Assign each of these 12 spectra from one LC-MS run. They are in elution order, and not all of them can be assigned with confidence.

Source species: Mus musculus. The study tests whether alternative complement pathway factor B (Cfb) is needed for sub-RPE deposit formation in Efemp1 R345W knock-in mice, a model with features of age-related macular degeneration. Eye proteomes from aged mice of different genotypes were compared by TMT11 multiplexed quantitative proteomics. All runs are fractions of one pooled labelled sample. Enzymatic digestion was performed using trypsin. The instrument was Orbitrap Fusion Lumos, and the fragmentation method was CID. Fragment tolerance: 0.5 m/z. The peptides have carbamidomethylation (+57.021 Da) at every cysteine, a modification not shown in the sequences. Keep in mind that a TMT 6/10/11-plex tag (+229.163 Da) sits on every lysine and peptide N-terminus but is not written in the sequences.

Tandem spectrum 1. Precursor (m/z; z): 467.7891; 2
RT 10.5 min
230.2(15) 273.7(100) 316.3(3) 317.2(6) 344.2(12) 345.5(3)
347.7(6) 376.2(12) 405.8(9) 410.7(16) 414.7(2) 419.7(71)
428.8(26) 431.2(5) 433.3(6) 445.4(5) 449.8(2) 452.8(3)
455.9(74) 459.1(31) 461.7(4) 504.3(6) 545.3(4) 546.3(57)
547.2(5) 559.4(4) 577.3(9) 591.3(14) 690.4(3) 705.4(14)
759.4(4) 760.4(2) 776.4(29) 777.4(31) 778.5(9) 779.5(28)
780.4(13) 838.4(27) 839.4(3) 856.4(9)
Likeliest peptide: not identified

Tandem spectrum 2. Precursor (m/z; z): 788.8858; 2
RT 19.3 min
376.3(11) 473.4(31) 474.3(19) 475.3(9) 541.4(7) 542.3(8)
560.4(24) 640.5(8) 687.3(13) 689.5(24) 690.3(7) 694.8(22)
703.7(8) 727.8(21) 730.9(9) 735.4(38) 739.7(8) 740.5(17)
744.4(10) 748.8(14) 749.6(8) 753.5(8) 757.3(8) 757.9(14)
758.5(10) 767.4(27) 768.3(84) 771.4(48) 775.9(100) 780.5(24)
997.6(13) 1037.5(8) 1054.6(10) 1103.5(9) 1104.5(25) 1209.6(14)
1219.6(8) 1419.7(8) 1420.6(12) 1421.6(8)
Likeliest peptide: EDTGTSSEATPPR (90%)
PTMs: only the fixed ones
Matched intensity: 7%
Cleavages seen: 4 of 12
Residues the ladder does not order: E1-D2, T3-G4, T5-S6, S7-E8, A9-R13
Explained peaks: y(9)^2 (473.4) | y(11) (1103.5) | y(7) (757.3) | y(5) (541.4)

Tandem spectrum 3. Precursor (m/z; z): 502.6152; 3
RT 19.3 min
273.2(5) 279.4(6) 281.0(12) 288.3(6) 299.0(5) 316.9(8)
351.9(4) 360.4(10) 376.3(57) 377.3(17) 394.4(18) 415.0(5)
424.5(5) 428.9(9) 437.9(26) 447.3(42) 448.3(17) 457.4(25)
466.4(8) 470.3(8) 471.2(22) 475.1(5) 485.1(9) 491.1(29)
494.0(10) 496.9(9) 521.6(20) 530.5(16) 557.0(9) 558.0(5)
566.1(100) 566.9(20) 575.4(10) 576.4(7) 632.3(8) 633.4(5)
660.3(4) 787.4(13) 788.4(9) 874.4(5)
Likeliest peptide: GPSSTGASGQAK (99%)
PTMs: only the fixed ones
Matched intensity: 71%
Cleavages seen: 7 of 11
Residues the ladder does not order: G1-S3, S4-T5, G6-A7
Explained peaks: b(11)^2 (566.1) | y(1) (376.3) | y(2) (447.3) | b(8)^2 (437.9) | b(9)-18^2 (457.4) | b(3) (471.2) | b(7)^2 (394.4) | y(2) iso1 (448.3) | y(1) iso1 (377.3) | b(10)^2 (530.5) | b(7) (787.4) | y(3) (575.4) | y(5)^2 (360.4) | b(8)-18^2 (428.9) | precursor-18^3 (496.9) | y(4) (632.3) | b(9)^2 (466.4) | y(4)^2 (316.9) | y(3)^2 (288.3) | b(8) (874.4) | y(7)^2 (424.5)

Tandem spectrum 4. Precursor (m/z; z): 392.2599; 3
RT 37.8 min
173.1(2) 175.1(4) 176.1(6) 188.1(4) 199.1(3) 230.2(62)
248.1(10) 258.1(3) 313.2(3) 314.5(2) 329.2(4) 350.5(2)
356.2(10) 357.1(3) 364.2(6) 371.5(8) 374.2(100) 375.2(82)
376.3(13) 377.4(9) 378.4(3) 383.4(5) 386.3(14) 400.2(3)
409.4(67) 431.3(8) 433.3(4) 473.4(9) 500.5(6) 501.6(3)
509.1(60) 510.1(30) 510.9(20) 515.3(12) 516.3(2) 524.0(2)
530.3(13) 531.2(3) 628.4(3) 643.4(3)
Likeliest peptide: unidentified

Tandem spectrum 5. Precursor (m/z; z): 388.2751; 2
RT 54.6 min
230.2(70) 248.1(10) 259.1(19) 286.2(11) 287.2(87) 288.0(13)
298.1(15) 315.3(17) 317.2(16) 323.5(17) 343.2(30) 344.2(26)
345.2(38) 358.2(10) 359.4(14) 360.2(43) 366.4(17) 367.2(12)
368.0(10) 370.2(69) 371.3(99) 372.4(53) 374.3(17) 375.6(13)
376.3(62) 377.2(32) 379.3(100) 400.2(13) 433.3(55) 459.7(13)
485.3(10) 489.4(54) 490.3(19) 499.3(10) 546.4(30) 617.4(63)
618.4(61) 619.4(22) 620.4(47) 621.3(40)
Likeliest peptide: none found

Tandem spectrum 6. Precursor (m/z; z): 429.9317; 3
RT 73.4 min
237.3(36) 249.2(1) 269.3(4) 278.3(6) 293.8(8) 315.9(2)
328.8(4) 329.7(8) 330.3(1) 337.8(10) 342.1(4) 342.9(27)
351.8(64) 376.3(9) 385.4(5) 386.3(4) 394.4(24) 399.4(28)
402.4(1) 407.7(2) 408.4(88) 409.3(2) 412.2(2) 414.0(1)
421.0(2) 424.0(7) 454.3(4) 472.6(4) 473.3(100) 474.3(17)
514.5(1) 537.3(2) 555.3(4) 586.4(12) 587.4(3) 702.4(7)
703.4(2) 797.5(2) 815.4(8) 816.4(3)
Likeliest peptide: SHTFLPK (80%)
Explained peaks: y(2) (473.3) | b(5)^2 (408.4) | b(4)^2 (351.8) | y(2)^2 (237.3) | b(5)-18^2 (399.4) | b(4)-18^2 (342.9) | y(2) iso1 (474.3) | y(3) (586.4) | y(1) (376.3) | b(5) (815.4) | y(3)^2 (293.8) | b(4) (702.4) | precursor-18^3 (424.0) | b(3)^2 (278.3) | b(2) (454.3) | b(3) (555.3) | y(3) iso1 (587.4) | b(5) iso1 (816.4) | b(5)-18 (797.5) | b(3)-18 (537.3) | b(4) iso1 (703.4)

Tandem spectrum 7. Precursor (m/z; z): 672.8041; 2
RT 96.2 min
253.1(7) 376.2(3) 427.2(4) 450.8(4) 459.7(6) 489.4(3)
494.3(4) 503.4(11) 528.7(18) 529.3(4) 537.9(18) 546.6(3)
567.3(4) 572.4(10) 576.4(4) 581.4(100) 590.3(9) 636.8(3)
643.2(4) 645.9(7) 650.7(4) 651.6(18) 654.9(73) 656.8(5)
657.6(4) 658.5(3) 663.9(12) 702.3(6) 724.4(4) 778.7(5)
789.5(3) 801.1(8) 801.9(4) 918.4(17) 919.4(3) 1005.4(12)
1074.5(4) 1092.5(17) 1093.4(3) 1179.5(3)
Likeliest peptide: DIDESESSSF (95%)
PTMs: only the fixed ones
Matched intensity: 21%
Cleavages seen: 5 of 9
Residues the ladder does not order: D1-E4, S5-E6
Explained peaks: b(8) (1092.5) | b(6) (918.4) | b(7) (1005.4) | precursor-18^2 (663.9) | y(2) (253.1) | b(4) (702.3) | y(6) (643.2) | b(8)-18 (1074.5) | y(4) (427.2) | b(6) iso1 (919.4) | b(8) iso1 (1093.4) | b(9) (1179.5)

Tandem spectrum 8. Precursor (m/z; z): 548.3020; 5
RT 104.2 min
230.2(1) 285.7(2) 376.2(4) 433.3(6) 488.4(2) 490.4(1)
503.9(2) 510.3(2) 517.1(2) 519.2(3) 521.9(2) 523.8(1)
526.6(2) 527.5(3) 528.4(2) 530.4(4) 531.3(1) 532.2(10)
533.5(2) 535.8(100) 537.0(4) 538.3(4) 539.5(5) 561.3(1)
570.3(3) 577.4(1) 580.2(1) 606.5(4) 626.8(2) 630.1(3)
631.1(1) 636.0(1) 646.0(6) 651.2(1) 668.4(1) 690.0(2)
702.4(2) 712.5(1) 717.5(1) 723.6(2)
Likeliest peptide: none found

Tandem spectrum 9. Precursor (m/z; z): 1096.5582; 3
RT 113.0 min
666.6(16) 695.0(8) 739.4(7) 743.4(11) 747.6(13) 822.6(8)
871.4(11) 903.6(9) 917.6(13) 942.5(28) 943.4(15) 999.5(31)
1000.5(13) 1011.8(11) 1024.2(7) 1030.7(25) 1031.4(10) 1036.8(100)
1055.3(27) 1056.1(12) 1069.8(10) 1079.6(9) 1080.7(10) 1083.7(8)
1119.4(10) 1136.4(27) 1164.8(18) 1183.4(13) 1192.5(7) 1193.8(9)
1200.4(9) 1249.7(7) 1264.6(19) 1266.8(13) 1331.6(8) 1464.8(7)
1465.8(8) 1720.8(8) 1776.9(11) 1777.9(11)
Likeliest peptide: not identified

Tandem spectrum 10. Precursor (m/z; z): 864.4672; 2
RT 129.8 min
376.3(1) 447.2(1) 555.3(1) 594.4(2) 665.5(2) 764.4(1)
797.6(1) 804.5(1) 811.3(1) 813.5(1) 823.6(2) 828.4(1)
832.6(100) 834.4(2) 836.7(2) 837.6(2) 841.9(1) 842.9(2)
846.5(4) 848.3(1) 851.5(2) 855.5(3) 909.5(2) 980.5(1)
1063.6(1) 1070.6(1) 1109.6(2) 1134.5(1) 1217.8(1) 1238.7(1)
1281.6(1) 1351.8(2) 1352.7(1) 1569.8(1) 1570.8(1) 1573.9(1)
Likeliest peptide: M[Oxidation]LEEESVAFAK (90%)
PTMs: oxidation on M1
Matched intensity: 7%
Cleavages seen: 4 of 10
Residues the ladder does not order: M1-E3, E4-V7, F9-A10
Explained peaks: precursor-18^2 (855.5) | y(8) (1109.6) | y(4) (665.5) | y(3) (594.4) | y(1) (376.3) | b(7) (1063.6)

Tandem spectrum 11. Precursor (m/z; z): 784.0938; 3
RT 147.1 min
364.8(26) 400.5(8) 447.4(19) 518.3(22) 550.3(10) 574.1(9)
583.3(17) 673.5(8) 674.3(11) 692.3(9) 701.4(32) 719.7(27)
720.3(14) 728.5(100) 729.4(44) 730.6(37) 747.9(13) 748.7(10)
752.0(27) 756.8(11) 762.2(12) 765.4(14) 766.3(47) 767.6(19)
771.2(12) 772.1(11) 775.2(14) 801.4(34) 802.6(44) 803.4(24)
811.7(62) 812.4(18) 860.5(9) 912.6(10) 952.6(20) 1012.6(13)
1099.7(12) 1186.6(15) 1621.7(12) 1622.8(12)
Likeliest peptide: no confident match

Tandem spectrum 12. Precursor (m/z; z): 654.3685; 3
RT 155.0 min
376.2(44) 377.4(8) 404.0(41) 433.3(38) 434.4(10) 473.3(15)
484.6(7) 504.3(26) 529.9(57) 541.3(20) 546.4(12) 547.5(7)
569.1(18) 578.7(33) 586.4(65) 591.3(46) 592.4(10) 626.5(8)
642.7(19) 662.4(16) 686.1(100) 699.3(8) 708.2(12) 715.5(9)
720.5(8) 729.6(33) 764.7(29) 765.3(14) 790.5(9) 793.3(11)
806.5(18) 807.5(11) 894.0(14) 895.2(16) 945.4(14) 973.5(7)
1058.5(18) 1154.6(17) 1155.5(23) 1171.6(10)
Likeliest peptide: LDETQELLQASQK (98%)
PTMs: only the fixed ones
Matched intensity: 58%
Cleavages seen: 7 of 12
Residues the ladder does not order: L1-E6
Explained peaks: b(10)^2 (686.1) | b(8)^2 (586.4) | b(7)^2 (529.9) | y(3) (591.3) | y(1) (376.2) | b(11)^2 (729.6) | y(2) (504.3) | b(7) (1058.5) | b(8)-17 (1154.6) | y(4) (662.4) | b(6)^2 (473.3) | b(6) (945.4) | b(12)^2 (793.3) | b(8) (1171.6) | y(3) iso1 (592.4) | y(5) (790.5) | y(1) iso1 (377.4) | b(11)-18^2 (720.5)